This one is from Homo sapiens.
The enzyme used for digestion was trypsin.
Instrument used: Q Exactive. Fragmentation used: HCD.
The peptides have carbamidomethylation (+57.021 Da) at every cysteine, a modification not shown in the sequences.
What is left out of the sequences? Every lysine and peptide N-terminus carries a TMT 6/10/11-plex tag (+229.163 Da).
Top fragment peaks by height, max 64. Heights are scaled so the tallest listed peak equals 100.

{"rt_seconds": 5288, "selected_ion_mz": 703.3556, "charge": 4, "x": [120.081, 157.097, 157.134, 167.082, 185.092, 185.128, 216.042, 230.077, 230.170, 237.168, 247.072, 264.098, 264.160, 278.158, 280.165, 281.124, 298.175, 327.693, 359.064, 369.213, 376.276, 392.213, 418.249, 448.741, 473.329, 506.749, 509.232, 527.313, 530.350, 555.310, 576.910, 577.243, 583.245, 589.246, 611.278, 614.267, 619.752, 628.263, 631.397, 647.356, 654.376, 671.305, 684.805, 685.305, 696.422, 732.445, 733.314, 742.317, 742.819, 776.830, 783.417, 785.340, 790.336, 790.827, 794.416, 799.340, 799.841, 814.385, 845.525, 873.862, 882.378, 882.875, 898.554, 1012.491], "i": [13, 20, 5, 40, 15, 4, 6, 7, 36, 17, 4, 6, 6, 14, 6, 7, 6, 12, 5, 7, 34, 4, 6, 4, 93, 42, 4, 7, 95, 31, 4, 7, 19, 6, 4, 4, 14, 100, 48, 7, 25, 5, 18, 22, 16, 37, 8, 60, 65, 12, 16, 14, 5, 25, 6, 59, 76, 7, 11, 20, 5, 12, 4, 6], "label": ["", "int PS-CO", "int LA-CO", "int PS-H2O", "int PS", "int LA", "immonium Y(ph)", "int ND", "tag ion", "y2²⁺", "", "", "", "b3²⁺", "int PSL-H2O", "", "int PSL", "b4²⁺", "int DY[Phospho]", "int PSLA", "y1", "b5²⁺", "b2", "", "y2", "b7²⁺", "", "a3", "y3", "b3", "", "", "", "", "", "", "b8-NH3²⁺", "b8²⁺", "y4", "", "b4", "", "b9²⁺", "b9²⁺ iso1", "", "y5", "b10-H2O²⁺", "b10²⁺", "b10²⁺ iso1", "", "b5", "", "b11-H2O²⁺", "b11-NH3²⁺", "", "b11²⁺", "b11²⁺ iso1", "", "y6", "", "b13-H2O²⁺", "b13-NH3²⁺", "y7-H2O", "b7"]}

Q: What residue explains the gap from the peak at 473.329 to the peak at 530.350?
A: That is a gap of 57.021, so it matches glycine (G) (residue mass 57.021).

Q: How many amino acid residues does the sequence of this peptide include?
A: 21 residues long.

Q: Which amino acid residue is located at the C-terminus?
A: K, that is, lysine.

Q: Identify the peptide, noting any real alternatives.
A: TSHVENDY[Phospho]IDNPSLALTTGPK
Reliability: 99%